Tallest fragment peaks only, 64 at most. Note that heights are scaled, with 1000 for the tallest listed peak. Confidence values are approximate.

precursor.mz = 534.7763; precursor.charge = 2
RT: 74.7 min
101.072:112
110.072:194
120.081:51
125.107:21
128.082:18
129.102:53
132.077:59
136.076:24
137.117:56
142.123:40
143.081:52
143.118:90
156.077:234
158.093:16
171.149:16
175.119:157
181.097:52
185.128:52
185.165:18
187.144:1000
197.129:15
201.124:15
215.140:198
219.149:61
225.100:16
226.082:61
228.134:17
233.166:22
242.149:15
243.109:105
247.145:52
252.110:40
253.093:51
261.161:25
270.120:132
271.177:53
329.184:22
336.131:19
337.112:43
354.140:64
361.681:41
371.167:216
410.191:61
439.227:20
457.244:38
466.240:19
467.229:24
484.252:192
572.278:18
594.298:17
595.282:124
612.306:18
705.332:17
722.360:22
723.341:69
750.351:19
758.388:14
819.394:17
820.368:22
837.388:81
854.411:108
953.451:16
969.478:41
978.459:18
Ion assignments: y1 +H = 156.077, y2 +N = 270.120, y3 +T = 371.167, y4 +L = 484.252, y5 +Q = 612.306, y7 +NQ = 854.411, b2 +TL = 215.140, b3 +N = 329.184, b4 +Q = 457.244, y2-H2O = 252.110, y2-NH3 = 253.093, y3-NH3 = 354.140, y4-H2O = 466.240, y4-NH3 = 467.229, y5-H2O = 594.298, y5-NH3 = 595.282, y6-H2O = 722.360, y6-NH3 = 723.341, y6-H2O++ = 361.681, y7-NH3 = 837.388, b2-H2O = 197.129, b4-H2O = 439.227, a2 = 187.144, LN internal = 228.134, QL internal = 242.149, NQ internal = 243.109, imm(Q) = 101.072, imm(H) = 110.072
Proposed sequence: TLNQQLTNH - 99%
Precursor mass error: +1.9 ppm
Explained intensity: 70%
Bonds covered: 7 of 8
Organism: Homo sapiens
Observed mass: 1067.538 Da

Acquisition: The sample derives from Homo sapiens. The sample: material: formalin-fixed paraffin-embedded tumor tissue; clinical group: diffuse large B-cell lymphoma; mixed: patient tumor and super-SILAC cell line standard; extract: tryptic peptides, strong anion exchange fractionation. The spectra were recorded with HCD fragmentation.